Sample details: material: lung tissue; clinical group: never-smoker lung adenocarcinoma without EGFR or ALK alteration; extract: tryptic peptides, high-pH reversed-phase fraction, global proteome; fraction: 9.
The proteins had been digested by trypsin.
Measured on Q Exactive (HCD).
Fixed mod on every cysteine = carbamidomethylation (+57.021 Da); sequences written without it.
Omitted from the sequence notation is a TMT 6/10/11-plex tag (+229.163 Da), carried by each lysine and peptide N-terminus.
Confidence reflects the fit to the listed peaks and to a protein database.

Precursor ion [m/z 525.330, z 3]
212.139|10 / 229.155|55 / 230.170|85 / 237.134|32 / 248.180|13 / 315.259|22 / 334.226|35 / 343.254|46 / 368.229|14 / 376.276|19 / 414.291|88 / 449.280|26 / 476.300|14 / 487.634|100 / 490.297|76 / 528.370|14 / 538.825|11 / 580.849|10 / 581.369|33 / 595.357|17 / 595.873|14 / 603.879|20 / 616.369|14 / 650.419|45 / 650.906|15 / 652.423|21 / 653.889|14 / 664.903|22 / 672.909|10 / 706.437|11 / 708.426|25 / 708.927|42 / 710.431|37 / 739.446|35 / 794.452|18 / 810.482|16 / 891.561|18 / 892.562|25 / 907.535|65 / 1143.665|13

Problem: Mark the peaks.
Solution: 229.155 -> y2, 739.446 -> y7, 810.482 -> y8, 907.535 -> y9, 580.849 -> y11++, 616.369 -> y12++, 343.254 -> b1, 414.291 -> b2, 334.226 -> b4++, 490.297 -> b8++, 538.825 -> b9++, 368.229 -> y3-NH3, 1143.665 -> y11-NH3, 650.419 -> b4-NH3, 664.903 -> b11-NH3++, 315.259 -> a1, 230.170 -> intact tag

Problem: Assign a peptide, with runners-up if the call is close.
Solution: IAPRPASGPIRPI 0.99